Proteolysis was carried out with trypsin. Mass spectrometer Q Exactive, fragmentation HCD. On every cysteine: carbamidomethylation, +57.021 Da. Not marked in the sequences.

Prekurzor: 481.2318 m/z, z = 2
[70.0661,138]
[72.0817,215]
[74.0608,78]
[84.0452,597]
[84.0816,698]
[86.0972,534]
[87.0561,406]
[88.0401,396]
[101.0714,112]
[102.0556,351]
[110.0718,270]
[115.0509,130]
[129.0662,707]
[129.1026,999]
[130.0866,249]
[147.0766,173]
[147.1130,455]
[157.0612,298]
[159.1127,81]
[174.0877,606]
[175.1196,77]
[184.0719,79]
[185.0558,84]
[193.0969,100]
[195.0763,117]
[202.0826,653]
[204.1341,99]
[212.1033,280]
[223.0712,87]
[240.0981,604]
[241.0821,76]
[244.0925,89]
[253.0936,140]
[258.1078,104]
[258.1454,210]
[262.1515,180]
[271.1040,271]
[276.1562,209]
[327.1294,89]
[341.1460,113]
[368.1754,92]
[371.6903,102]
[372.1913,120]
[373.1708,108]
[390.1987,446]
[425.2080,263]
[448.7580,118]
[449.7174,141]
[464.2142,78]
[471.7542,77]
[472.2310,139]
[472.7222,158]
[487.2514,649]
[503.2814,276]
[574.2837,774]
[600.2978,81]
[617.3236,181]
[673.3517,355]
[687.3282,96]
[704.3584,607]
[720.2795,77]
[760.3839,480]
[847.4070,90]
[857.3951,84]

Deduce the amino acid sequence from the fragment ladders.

The neutral mass calculated from the precursor m/z 481.2318 and charge 2+ is 960.449 Da.

y series, C-terminal residue first, counted from water plus a proton (19.018):
y1 147.1130: +128.0952 = K
y2 276.1562: +129.0432 = E
y3 390.1987: +114.0425 = N
y4 487.2514: +97.0527 = P
y5 574.2837: +87.0323 = S
y6 673.3517: +99.0680 = V
y7 760.3839: +87.0322 = S
Beyond the last y ion, up to the whole peptide (MH+): 201.07 = a gap that may be N + S (this step gives no order)

What the steps support is {201.07}SVSPNEK; they leave the rest open.

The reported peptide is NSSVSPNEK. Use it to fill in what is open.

NS weighs 201.075, for the gap of 201.07.
Peptide mass: 960.451 Da (calculated).

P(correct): 99%
Peak labels:
| m/z | ion |
|---|---|
| 70.0661 | immonium P |
| 72.0817 | immonium V |
| 84.0452 | immonium E-H2O |
| 84.0816 | immonium K-NH3 |
| 87.0561 | a(1) |
| 102.0556 | immonium E |
| 129.1026 | y(1)-H2O |
| 130.0866 | y(1)-NH3 |
| 147.1130 | y(1) |
| 174.0877 | a(2) |
| 184.0719 | b(2)-H2O |
| 185.0558 | b(2)-NH3 |
| 202.0826 | b(2) |
| 212.1033 | internal PN |
| 244.0925 | internal NE |
| 258.1454 | y(2)-H2O |
| 271.1040 | b(3)-H2O |
| 276.1562 | y(2) |
| 341.1460 | internal PNE |
| 371.6903 | y(7)-H2O 2+ |
| 372.1913 | y(3)-H2O |
| 373.1708 | y(3)-NH3 |
| 390.1987 | y(3) |
| 472.2310 | precursor-H2O 2+ |
| 472.7222 | precursor-NH3 2+ |
| 487.2514 | y(4) |
| 574.2837 | y(5) |
| 673.3517 | y(6) |
| 760.3839 | y(7) |